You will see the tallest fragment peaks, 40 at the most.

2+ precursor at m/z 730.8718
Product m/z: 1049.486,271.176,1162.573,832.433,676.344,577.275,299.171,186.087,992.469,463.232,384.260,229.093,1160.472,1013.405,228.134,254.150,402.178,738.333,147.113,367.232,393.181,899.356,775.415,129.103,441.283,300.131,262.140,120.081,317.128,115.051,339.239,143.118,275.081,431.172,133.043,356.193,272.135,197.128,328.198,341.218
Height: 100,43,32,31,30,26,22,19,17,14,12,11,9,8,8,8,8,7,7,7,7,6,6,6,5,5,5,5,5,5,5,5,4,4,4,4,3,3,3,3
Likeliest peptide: AGGLLGC(cam)GVVNC(cam)GVK 0.99
Modifications: carbamidomethylation on C7 and carbamidomethylation on C12; Molecular formula: C60H105N19O19S2; Monoisotopic mass: 1459.7276 Da; Precursor error: +1.0 ppm; Explained intensity: 75%; Bonds covered: 10 of 14; Measured neutral mass: 1459.729 Da; Order not shown by the fragments: A1-G3, C12-V14
Ions assigned:
- 1049.49: y10+
- 271.18: a4+
- 1162.57: y11+
- 832.43: y8+
- 676.34: y6+
- 577.28: y5+
- 299.17: b4+
- 186.09: b3+
- 992.47: y9+
- 463.23: y4+
- 228.13: int. GGL
- 147.11: y1+
- 775.42: y7+
- 129.10: y1-H2O+
- 317.13: int. C(cam)GV
- 115.05: int. GG
- 275.08: int. NC(cam)
- 431.17: int. VNC(cam)G
- 133.04: imm. C(cam)
- 341.22: int. GGLL

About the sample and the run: This one is from Schistosoma mansoni. Experimental condition: material: esophageal fragment; time: adult, 45 days after mouse infection. The digesting enzyme was trypsin.